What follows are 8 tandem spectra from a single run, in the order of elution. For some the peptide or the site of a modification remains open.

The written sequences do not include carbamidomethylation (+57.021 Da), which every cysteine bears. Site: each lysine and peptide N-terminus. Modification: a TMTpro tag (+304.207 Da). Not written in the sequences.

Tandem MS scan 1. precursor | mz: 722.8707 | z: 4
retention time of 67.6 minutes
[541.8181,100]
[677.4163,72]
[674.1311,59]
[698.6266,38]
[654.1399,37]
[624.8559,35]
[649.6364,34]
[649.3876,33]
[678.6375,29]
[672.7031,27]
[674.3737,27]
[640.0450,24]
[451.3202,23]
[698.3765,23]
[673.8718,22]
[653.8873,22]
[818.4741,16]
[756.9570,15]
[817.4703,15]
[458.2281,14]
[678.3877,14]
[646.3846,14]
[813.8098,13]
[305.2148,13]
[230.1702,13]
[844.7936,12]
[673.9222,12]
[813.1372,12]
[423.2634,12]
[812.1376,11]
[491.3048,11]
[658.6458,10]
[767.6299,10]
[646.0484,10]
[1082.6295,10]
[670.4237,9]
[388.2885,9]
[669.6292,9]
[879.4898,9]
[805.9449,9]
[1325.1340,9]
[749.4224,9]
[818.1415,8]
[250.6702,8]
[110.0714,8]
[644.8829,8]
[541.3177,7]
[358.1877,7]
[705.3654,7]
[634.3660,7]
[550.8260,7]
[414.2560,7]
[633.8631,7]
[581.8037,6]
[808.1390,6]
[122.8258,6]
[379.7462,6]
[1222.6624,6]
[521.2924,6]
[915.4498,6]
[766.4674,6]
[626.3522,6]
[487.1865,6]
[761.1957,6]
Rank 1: RLPSSPAS[Phospho]PS[Phospho]PKGT[Phospho]PEK
Conf.: 0.70
Lower-ranked matches: RLPSS[Phospho]PASPS[Phospho]PKGT[Phospho]PEK (prob. 0.25)
The peaks do not settle the modification site.
Interpreted peaks (top candidate): 305.2148 -> intact tag | 379.7462 -> b4(2+) | 414.2560 -> b5-H2O(2+) | 423.2634 -> b5(2+) | 451.3202 -> y1 | 458.2281 -> y5(2+) | 541.8181 -> b8-H3PO4(2+) | 581.8037 -> b8-H2O(2+) | 649.6364 -> y11(3+) | 673.9222 -> y7-H3PO4(2+) | 677.4163 -> y3 | 698.3765 -> parent-H3PO4(4+) | 698.6266 -> parent-H3PO4(4+) 13C | 805.9449 -> y9-H3PO4(2+) | 817.4703 -> y5-H3PO4 | 818.4741 -> y5-H3PO4 13C | 915.4498 -> y5 | 1082.6295 -> b8-H3PO4

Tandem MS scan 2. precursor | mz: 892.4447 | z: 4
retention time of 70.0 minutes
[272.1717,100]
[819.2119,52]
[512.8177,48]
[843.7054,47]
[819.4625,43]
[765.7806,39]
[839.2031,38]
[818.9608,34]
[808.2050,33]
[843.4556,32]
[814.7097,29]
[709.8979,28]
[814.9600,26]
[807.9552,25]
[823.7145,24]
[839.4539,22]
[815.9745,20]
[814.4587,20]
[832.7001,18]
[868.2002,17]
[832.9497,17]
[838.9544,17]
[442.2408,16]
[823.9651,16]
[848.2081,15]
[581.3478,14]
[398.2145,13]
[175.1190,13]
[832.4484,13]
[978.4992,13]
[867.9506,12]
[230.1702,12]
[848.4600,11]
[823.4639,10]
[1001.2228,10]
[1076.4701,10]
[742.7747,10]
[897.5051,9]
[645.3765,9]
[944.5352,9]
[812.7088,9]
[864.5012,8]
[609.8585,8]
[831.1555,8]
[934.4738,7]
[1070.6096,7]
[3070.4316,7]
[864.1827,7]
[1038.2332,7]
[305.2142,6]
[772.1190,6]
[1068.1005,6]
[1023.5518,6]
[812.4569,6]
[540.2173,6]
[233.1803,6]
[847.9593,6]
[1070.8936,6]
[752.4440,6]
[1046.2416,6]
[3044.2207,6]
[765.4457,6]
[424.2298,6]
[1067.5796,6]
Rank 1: AKTDHGAEIVYKS[Phospho]PVVS[Phospho]GDTS[Phospho]PR
Conf.: 0.85
Lower-ranked matches: AKTDHGAEIVYKS[Phospho]PVVS[Phospho]GDT[Phospho]SPR (prob. 0.05)
The peaks do not settle the modification site.
Elemental formula: C128[13C]21H246N33[15N]6O54P3
Calculated monoisotopic mass: 3565.7442 Da
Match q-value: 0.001
Interpreted peaks (top candidate): 175.1190 -> y1 | 272.1717 -> y2 | 305.2142 -> intact tag | 442.2408 -> y4-H3PO4 | 512.8177 -> b4(2+) | 540.2173 -> y4 | 581.3478 -> b5(2+) | 609.8585 -> b6(2+) | 645.3765 -> b7(2+) | 709.8979 -> b8(2+) | 742.7747 -> b12(3+) | 815.9745 -> b10(2+) | 867.9506 -> parent-H3PO4(4+) | 868.2002 -> parent-H3PO4(4+) 13C | 897.5051 -> b11(2+) | 1076.4701 -> y10-H3PO4

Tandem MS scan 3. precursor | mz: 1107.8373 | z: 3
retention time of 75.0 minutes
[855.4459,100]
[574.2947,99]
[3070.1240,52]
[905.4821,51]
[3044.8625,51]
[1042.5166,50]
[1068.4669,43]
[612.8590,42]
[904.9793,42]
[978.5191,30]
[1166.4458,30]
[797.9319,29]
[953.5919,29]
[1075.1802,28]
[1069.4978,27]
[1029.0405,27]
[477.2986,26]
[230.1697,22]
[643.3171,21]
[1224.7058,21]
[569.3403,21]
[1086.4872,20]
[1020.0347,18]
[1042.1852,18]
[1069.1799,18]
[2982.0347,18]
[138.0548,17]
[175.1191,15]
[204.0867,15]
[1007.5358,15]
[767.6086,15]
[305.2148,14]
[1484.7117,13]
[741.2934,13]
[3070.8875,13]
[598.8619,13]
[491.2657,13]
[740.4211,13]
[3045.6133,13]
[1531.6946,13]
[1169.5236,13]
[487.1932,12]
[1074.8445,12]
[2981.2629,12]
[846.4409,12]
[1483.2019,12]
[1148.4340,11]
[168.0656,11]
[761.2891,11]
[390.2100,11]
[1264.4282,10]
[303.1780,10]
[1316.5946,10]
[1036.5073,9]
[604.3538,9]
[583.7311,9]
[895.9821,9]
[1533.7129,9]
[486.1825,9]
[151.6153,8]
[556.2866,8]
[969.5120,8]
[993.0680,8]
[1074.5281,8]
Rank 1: SKEPSSPGTDDVFTPGS[Phospho]SDS[Phospho]PSSQR with an M+1 precursor
Conf.: 0.50
Lower-ranked matches: SKEPSSPGTDDVFTPGSS[Phospho]DS[Phospho]PSSQR with an M+1 precursor (prob. 0.45)
The peaks do not settle the modification site.
Interpreted peaks (top candidate): 175.1191 -> y1 | 303.1780 -> y2 | 305.2148 -> intact tag | 390.2100 -> y3 | 477.2986 -> b3(2+) | 486.1825 -> int(PGTDD) | 556.2866 -> y5-H2O | 569.3403 -> b5(2+) | 574.2947 -> y5 | 583.7311 -> y11-H3PO4(2+) | 612.8590 -> b6(2+) | 643.3171 -> y6-H3PO4 | 740.4211 -> b9(2+) | 741.2934 -> y6 | 797.9319 -> b10(2+) | 846.4409 -> b11-H2O(2+) | 855.4459 -> b11(2+) | 895.9821 -> b12-H2O(2+) | 904.9793 -> b12(2+) | 905.4821 -> b12(2+) 13C | 953.5919 -> b3 | 969.5120 -> b13-H2O(2+) | 978.5191 -> b13(2+) | 1020.0347 -> b14-H2O(2+) | 1029.0405 -> b14(2+) | 1074.8445 -> parent-H3PO4(3+) | 1075.1802 -> parent-H3PO4(3+) 13C | 1166.4458 -> y11-H3PO4 | 1224.7058 -> b6 | 1264.4282 -> y11

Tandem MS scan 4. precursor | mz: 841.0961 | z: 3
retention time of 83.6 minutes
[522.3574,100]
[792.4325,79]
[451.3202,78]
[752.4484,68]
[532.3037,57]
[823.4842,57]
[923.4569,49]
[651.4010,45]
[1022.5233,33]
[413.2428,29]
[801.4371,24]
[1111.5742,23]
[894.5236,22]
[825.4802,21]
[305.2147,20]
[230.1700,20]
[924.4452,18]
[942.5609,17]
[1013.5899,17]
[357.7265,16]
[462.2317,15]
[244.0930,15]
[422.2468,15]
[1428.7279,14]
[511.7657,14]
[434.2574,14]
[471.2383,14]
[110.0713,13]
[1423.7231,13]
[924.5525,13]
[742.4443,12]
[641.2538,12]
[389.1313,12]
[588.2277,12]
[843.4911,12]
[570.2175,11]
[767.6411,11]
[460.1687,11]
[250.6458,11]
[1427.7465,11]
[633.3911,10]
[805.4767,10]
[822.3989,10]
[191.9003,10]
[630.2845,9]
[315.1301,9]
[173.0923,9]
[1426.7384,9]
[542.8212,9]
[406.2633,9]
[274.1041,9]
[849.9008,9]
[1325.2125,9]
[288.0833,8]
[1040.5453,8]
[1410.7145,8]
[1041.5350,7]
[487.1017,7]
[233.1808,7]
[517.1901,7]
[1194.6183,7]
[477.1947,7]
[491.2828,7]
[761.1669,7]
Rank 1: TGS[Phospho]PLTVATGN[Deamidated]DQAATEAK
Conf.: 0.70
Lower-ranked matches: TGS[Phospho]PLTVATGNDQAATEAK with an M+1 precursor (prob. 0.10); TGS[Phospho]PLTVATGNDQ[Deamidated]AATEAK (prob. 0.10)
Either deamidation, or the instrument picked a heavier isotope.
Interpreted peaks (top candidate): 173.0923 -> int(AT) | 244.0930 -> int(DQ) | 274.1041 -> int(TGN[Deamidated]) | 288.0833 -> int(GN[Deamidated]D) | 305.2147 -> intact tag | 315.1301 -> int(DQA) | 389.1313 -> int(TGN[Deamidated]D) | 406.2633 -> b1 | 451.3202 -> y1 | 522.3574 -> y2 | 532.3037 -> b3-H3PO4 | 630.2845 -> b3 | 633.3911 -> y3-H2O | 651.4010 -> y3 | 742.4443 -> b5-H3PO4 | 752.4484 -> y4 | 805.4767 -> y5-H2O | 823.4842 -> y5 | 843.4911 -> b6-H3PO4 | 894.5236 -> y6 | 923.4569 -> b6-H2O | 942.5609 -> b7-H3PO4 | 1013.5899 -> b8-H3PO4 | 1022.5233 -> b7-H2O | 1040.5453 -> b7 | 1111.5742 -> b8 | 1194.6183 -> b9-H2O | 1410.7145 -> y11

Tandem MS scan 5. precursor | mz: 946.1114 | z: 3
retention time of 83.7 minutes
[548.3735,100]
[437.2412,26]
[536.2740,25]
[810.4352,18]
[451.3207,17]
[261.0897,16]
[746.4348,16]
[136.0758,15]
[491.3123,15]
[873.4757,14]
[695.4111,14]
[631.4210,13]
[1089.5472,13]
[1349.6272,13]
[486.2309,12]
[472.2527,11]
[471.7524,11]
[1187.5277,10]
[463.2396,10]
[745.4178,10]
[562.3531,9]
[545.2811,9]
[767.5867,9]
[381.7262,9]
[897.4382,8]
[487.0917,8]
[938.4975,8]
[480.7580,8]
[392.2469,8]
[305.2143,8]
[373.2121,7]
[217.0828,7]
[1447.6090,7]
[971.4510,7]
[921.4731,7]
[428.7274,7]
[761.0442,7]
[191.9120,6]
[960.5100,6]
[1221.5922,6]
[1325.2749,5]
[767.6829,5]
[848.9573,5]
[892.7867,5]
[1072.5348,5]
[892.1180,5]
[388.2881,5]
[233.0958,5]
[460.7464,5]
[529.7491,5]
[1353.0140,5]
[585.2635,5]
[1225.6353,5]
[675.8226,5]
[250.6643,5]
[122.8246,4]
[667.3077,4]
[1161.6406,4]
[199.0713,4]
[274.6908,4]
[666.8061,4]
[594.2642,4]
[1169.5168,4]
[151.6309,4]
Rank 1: SVAS[Phospho]NQSEMEYSSLQDM[Oxidation]PK with an M+1 precursor
Conf.: 0.99
Elemental formula: C103[13C]14H190N25[15N]4O45PS2
Calculated monoisotopic mass: 2834.3001 Da
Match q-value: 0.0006
Interpreted peaks: 136.0758 -> imm. Y | 199.0713 -> int(SE-H2O) | 217.0828 -> int(SE) | 233.0958 -> int(EM-CO) | 261.0897 -> int(EM) | 274.6908 -> y2(2+) | 305.2143 -> intact tag | 392.2469 -> b1 | 451.3207 -> y1 | 460.7464 -> y5-H2O(2+) | 491.3123 -> b2 | 548.3735 -> y2 | 562.3531 -> b3 | 695.4111 -> y3 | 745.4178 -> b5-H3PO4 | 746.4348 -> y4-CH4SO | 810.4352 -> y4 | 873.4757 -> b6-H3PO4 | 921.4731 -> y5-NH3 | 938.4975 -> y5 | 960.5100 -> b7-H3PO4 | 971.4510 -> b6 | 1089.5472 -> b8-H3PO4 | 1161.6406 -> y8-CH4SO | 1169.5168 -> b8-H2O | 1187.5277 -> b8 | 1225.6353 -> y8 | 1349.6272 -> b10-H3PO4 | 1447.6090 -> b10

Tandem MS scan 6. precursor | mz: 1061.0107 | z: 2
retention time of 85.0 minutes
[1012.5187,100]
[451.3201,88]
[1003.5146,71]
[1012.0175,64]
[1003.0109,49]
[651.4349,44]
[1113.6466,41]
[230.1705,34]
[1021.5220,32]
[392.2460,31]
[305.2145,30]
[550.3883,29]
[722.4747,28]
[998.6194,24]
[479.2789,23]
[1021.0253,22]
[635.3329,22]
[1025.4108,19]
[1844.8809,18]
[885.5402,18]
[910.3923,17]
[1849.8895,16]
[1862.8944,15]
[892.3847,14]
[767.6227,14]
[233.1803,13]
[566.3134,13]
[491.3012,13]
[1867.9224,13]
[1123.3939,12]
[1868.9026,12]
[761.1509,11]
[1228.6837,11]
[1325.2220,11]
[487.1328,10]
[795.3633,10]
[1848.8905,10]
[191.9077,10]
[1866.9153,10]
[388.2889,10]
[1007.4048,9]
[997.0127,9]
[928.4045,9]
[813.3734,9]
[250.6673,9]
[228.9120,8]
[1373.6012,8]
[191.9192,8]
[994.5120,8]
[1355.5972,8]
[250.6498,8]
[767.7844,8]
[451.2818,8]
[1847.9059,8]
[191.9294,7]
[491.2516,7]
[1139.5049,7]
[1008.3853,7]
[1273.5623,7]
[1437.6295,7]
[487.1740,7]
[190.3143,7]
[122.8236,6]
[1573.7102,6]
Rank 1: SSSS[Phospho]CN[Deamidated]DLYATVK
Conf.: 0.90
Elemental formula: C74[13C]14H144N17[15N]4O34PS
Calculated monoisotopic mass: 2119.9994 Da
Interpreted peaks: 305.2145 -> intact tag | 392.2460 -> b1 | 451.2818 -> a2 | 451.3201 -> y1 | 479.2789 -> b2 | 491.3012 -> y6-NH3(2+) | 550.3883 -> y2 | 566.3134 -> b3 | 635.3329 -> b4-H3PO4 | 651.4349 -> y3 | 722.4747 -> y4 | 795.3633 -> b5-H3PO4 | 885.5402 -> y5 | 910.3923 -> b6-H3PO4 | 998.6194 -> y6 | 1012.0175 -> parent-H3PO4(2+) | 1012.5187 -> parent-H3PO4(2+) 13C | 1025.4108 -> b7-H3PO4 | 1113.6466 -> y7 | 1123.3939 -> b7 | 1228.6837 -> y8

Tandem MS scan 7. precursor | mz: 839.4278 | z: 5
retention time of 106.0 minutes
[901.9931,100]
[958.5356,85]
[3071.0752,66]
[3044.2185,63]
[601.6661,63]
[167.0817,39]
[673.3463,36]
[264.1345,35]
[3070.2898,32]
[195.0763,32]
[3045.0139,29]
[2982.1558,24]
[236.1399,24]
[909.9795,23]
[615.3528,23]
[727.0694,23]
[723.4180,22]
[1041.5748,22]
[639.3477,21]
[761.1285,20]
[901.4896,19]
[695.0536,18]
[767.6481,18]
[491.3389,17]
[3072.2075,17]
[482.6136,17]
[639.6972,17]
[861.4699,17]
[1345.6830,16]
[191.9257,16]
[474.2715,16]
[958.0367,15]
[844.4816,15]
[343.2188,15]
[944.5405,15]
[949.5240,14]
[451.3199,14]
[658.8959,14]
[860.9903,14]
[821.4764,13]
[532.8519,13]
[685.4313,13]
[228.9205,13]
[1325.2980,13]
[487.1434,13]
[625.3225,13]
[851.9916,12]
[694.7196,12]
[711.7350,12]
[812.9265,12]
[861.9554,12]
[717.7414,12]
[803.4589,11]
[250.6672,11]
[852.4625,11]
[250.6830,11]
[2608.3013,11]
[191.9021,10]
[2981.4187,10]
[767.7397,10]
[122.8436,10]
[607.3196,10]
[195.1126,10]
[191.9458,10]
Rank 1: VKEVHDELEDLPS[Phospho]PPPPLS[Phospho]PPPTTS[Phospho]PHK
Conf.: 0.75
Lower-ranked matches: VKEVHDELEDLPS[Phospho]PPPPLS[Phospho]PPPT[Phospho]TSPHK (prob. 0.05); VKEVHDELEDLPS[Phospho]PPPPLS[Phospho]PPPTT[Phospho]SPHK (prob. 0.05)
The peaks do not settle the modification site.
Interpreted peaks (top candidate): 343.2188 -> y3(2+) | 451.3199 -> y1 | 482.6136 -> b7(3+) | 532.8519 -> b4(2+) | 601.6661 -> b10(3+) | 658.8959 -> b6(2+) | 673.3463 -> y9(2+) | 685.4313 -> y3 | 723.4180 -> b7(2+) | 812.9265 -> y12-H3PO4(2+) | 844.4816 -> b9(2+) | 901.9931 -> b10(2+) | 909.9795 -> y14-H3PO4(2+) | 949.5240 -> b11-H2O(2+) | 958.5356 -> b11(2+) | 1041.5748 -> b13-H3PO4(2+) | 1345.6830 -> y9

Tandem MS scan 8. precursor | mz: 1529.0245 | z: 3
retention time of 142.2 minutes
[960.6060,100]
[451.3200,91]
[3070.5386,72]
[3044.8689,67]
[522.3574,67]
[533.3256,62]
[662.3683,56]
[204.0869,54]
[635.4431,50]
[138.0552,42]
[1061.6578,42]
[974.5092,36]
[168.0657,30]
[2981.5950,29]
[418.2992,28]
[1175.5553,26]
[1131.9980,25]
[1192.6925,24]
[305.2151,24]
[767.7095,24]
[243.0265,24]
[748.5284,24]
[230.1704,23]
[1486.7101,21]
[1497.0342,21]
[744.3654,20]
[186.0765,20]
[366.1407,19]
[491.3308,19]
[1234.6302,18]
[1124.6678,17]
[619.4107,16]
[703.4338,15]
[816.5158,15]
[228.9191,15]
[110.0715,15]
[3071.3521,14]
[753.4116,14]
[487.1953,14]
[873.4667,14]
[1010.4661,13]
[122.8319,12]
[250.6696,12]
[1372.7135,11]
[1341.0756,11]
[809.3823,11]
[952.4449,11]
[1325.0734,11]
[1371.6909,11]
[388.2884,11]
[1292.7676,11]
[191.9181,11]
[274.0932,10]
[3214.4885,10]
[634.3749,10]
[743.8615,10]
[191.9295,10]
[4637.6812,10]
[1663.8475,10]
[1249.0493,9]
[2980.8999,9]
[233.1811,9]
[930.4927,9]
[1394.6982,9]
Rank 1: IDEPNTPYHN[Deamidated]MIGDDEDAY[Phospho]SDSEGNEVMTPDILAK
Conf.: 0.90
Elemental formula: C180[13C]14H297N42[15N]4O75PS2
Calculated monoisotopic mass: 4584.0370 Da
Interpreted peaks: 110.0715 -> imm. H | 305.2151 -> intact tag | 418.2992 -> b1 | 451.3200 -> y1 | 522.3574 -> y2 | 533.3256 -> b2 | 634.3749 -> a3 | 635.4431 -> y3 | 662.3683 -> b3 | 743.8615 -> b10(2+) | 748.5284 -> y4 | 809.3823 -> b11(2+) | 873.4667 -> b5 | 960.6060 -> y6 | 974.5092 -> b6 | 1061.6578 -> y7 | 1192.6925 -> y8 | 1234.6302 -> b8 | 1371.6909 -> b9 | 1486.7101 -> b10

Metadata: Origin (species): Mus musculus. Whole brains snap-frozen, trypsin-digested, fractionated by solid-phase extraction; phosphopeptides enriched by site-specific antibody immunoaffinity (protein A beads); LC-MS/MS on Orbitrap Fusion. Experimental condition: material: whole brain; time: postnatal day 21; extract: phosphopeptide immunoaffinity enrichment. The enzyme used for digestion was trypsin. Recorded with HCD fragmentation (instrument: Orbitrap Fusion).